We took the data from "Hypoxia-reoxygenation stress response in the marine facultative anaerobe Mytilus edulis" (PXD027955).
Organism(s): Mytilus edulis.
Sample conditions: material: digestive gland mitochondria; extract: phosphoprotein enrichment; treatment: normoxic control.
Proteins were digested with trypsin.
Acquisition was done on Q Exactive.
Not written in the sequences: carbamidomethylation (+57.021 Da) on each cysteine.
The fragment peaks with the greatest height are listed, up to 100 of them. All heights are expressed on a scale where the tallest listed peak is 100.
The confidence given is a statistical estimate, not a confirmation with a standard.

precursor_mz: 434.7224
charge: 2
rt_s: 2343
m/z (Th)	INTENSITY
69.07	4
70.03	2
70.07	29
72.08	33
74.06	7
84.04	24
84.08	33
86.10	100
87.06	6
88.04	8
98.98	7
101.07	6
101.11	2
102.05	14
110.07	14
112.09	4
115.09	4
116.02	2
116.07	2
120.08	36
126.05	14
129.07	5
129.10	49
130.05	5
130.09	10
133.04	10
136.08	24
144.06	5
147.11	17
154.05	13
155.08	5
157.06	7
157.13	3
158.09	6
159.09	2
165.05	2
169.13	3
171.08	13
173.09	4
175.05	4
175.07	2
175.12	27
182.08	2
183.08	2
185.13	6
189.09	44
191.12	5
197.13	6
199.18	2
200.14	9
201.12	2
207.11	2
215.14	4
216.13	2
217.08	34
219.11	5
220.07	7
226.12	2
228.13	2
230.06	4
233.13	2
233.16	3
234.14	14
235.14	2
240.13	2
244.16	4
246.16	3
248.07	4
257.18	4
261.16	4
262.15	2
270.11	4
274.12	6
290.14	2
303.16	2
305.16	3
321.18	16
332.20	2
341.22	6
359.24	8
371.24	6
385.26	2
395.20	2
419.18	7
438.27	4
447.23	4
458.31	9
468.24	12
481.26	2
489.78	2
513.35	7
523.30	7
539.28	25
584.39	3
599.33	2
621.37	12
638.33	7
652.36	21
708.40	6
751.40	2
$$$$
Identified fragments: 147.11 y1, 234.14 y2, 321.18 y3, 468.24 y4, 539.28 y5, 652.36 y6, 217.08 b2, 129.10 y1-H2O, 130.09 y1-NH3, 216.13 y2-H2O, 303.16 y3-H2O, 189.09 a2, 332.20 internal IAF, 84.04 E-H2O immonium, 84.08 K-NH3 immonium, 86.10 L/I immonium, 101.11 K immonium, 102.05 E immonium, 120.08 F immonium
Call: SEIAFSSK [99%]
PTMs: none | Formula: C38H61N9O14 | Mass error: -4.1 ppm | Matched intensity: 49% | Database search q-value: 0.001 | Observed mass: 867.430 Da | Residues whose order the peaks leave open: S1-E2